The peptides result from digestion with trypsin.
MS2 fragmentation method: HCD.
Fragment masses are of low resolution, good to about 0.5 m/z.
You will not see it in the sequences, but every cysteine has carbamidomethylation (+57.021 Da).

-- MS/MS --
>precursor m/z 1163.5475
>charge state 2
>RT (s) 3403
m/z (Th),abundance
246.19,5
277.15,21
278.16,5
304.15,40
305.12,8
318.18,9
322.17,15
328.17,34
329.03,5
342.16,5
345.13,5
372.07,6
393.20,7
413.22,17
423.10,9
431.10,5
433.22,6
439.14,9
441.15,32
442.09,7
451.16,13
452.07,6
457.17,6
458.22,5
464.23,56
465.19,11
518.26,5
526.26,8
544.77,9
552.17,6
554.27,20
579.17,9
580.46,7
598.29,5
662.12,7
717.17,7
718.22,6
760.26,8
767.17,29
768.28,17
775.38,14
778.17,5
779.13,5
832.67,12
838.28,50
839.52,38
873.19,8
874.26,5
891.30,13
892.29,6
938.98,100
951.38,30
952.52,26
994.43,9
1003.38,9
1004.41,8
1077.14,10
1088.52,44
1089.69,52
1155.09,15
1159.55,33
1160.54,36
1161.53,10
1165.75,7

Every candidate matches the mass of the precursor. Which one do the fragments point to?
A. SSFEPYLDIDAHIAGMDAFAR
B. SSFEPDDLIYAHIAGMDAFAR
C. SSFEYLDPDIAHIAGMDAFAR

B fits best.

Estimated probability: 0.99
Identified fragments:
- y2, 246.19
- y3, 393.20
- y4, 464.23
- y5, 579.17
- y7, 767.17
- y8, 838.28
- y9, 951.38
- y10, 1088.52
- y10++, 544.77
- y11, 1159.55
- y11++, 580.46
- y14++, 775.38
- y15++, 832.67
- b3, 322.17
- b4, 451.16
- b7, 778.17
- b8, 891.30
- b9, 1004.41
- b3-H2O, 304.15
- b4-H2O, 433.22
- b7-H2O, 760.26
- b8-H2O, 873.19
- a4, 423.10
- y4 isotope, 465.19
- y7 isotope, 768.28
- b8-H2O isotope, 874.26
- b8 isotope, 892.29